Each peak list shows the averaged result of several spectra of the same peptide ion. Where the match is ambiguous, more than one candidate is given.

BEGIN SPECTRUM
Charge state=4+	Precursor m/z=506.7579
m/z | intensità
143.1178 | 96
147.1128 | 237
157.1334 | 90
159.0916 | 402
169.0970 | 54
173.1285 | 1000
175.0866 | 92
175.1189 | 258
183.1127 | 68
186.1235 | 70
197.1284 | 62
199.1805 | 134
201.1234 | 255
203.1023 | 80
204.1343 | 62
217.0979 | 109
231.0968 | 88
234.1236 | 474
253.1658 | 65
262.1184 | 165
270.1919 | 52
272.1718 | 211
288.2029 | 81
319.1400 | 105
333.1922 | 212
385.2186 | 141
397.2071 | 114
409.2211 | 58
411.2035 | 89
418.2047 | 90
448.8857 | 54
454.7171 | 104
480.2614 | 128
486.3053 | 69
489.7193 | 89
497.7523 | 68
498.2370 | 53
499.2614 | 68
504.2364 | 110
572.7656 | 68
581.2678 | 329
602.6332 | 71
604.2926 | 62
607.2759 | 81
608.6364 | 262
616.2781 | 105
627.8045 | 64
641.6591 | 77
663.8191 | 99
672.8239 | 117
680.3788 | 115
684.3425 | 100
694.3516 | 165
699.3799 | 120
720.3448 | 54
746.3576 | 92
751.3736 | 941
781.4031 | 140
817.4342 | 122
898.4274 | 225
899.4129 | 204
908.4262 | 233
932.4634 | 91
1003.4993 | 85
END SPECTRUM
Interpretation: TVLRN[Deamidated]NAGGHAN[Deamidated]HSLFWK
How sure: medium
Next best: TVLRNN[Deamidated]AGGHAN[Deamidated]HSLFWK (very low)
The peaks do not settle the modification site.
Assigned peaks under the best match:
  147.11 y1
  333.19 y2
  480.26 y3
  680.38 y5
  817.43 y6
  409.22 y6^2
  932.46 y7
  1003.50 y8
  627.80 y11^2
  720.34 y13^2
  608.64 y16^3
  641.66 y17^3
  201.12 b2
  699.38 b6
  604.29 b12^2
  672.82 b13^2
  448.89 b13^3
  183.11 b2-H2O
  663.82 b13-H2O^2
  173.13 a2
  385.22 int(LRN[Deamidated])
  499.26 int(LRN[Deamidated]N)
  159.09 imm(W)

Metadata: Sample: Escherichia coli. Precursors were fragmented using HCD.